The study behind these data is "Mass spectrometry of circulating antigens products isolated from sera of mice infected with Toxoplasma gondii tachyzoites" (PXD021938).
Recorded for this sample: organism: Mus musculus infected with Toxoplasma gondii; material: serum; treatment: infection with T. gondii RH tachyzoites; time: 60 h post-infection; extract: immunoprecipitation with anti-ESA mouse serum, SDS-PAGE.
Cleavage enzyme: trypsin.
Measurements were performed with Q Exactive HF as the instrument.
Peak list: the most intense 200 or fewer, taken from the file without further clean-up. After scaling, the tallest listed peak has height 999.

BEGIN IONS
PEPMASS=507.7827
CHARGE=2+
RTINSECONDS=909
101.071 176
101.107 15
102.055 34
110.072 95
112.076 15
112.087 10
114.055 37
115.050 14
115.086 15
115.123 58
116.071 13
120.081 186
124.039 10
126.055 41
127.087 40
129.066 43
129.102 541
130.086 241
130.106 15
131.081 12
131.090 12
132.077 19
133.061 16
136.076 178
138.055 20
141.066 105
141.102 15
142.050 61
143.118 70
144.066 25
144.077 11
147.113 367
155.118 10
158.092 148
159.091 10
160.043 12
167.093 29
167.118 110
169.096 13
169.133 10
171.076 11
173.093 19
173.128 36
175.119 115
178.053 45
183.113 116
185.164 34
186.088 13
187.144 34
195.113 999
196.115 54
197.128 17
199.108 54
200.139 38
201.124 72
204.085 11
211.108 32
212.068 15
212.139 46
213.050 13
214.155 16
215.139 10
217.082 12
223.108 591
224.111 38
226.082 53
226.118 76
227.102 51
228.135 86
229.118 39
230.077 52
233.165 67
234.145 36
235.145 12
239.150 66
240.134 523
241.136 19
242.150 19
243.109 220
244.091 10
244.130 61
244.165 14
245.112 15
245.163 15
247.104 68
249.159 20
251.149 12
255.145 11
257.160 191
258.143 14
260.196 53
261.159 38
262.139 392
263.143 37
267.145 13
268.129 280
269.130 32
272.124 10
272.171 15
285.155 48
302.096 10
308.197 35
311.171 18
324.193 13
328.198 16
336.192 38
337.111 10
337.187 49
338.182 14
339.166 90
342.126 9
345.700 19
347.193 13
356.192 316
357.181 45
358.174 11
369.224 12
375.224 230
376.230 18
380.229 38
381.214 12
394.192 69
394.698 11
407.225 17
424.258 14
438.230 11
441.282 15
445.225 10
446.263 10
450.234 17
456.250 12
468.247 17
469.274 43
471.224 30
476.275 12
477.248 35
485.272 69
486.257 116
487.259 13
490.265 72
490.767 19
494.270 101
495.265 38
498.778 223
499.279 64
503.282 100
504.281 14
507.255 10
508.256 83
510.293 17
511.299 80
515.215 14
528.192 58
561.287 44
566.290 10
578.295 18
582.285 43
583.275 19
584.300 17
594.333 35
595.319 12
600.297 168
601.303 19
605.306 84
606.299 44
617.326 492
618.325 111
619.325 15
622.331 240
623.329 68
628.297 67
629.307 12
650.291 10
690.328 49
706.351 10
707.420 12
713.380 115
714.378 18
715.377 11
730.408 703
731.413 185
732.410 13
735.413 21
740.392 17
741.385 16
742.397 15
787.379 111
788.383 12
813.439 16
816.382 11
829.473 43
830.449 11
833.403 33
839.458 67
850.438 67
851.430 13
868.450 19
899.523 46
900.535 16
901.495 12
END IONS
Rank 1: (cam)-QVLNQIDK (very likely)
Mods: carbamidomethylation on the N-terminus | Molecular formula: C43H75N13O15 | Error: +0.3 ppm | Explained intensity: 46% | Backbone bonds with an ion: 7 of 7 | Measured neutral mass: 1013.551 Da | Order not fixed by the main ion series: none
Fragment ions: y1 at 147.113; y2 at 262.139; y3 at 375.224; y4 at 503.282; y5 at 617.326; y6 at 730.408; y7 at 829.473; b1 at 186.088; b2 at 285.155; b7 at 868.450; y1-H2O at 129.102; y1-NH3 at 130.086; y2-H2O at 244.130; y2-NH3 at 245.112; y4-H2O at 485.272; y4-NH3 at 486.257; y5-NH3 at 600.297; y6-NH3 at 713.380; b2-H2O at 267.145; b2-NH3 at 268.129; b3-H2O at 380.229; b3-NH3 at 381.214; b4-H2O at 494.270; b5-H2O at 622.331; b6-H2O at 735.413; b7-H2O at 850.438; b7-NH3 at 851.430; a1 at 158.092; a2 at 257.160; parent-H2O++ at 498.778; internal-LNQ at 356.192; internal-LNQI at 469.274; imm. Q at 101.071; imm. K at 101.107; y1-H2O isotope at 130.106; y1-NH3 isotope at 131.090; y2 isotope at 263.143; b2-NH3 isotope at 269.130; y3 isotope at 376.230; y4-NH3 isotope at 487.259; parent-H2O++ isotope at 499.279; y4 isotope at 504.281; y5-NH3 isotope at 601.303; y5 isotope at 618.325; y5 2nd isotope at 619.325; b5-H2O isotope at 623.329; y6-NH3 isotope at 714.378; y6-NH3 2nd isotope at 715.377; y6 isotope at 731.413; y6 2nd isotope at 732.410